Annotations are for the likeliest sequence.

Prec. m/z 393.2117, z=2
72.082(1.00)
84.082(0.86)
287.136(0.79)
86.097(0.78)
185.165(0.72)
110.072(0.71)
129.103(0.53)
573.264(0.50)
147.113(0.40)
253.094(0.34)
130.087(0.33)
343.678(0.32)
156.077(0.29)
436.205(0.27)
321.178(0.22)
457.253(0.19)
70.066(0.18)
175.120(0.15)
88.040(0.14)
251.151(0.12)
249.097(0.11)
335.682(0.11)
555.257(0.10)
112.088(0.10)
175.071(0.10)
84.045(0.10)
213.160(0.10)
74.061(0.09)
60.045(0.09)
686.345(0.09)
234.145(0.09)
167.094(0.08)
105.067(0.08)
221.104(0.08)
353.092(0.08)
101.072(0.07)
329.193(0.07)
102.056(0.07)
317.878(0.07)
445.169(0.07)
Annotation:
- y1 +K, 147.11
- y2 +S, 234.15
- y3 +S, 321.18
- y4 +D, 436.21
- y5 +H, 573.26
- y5 2+, 287.14
- y6 +L, 686.35
- y6 2+, 343.68
- b2 +VL, 213.16
- y1-H2O, 129.10
- y1-NH3, 130.09
- y5-H2O, 555.26
- a2, 185.17
- int. SS, 175.07
- int. LH, 251.15
- int. HD, 253.09
- S immonium, 60.05
- V immonium, 72.08
- K-NH3 immonium, 84.08
- L/I immonium, 86.10
- D immonium, 88.04
- H immonium, 110.07
Leading candidate: VLHDSSK
ID confidence: 99%
Mods: none
Elemental formula: C33H56N10O12
Calculated monoisotopic mass: 784.4079 Da
Error: +1.2 ppm
Backbone bonds with an ion: 6 of 6
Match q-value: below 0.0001
Protein match: Spliceosome associated factor 3, U4/U6 recycling protein (SART3, Q15020)
Protein positions: 695-701
Taxon: Homo sapiens

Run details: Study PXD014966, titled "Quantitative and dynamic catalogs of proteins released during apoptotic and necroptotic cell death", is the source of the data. The sample comes from Homo sapiens. Experimental condition: time: 7 h; method: label-free. Proteolysis: trypsin. Acquired with HCD fragmentation.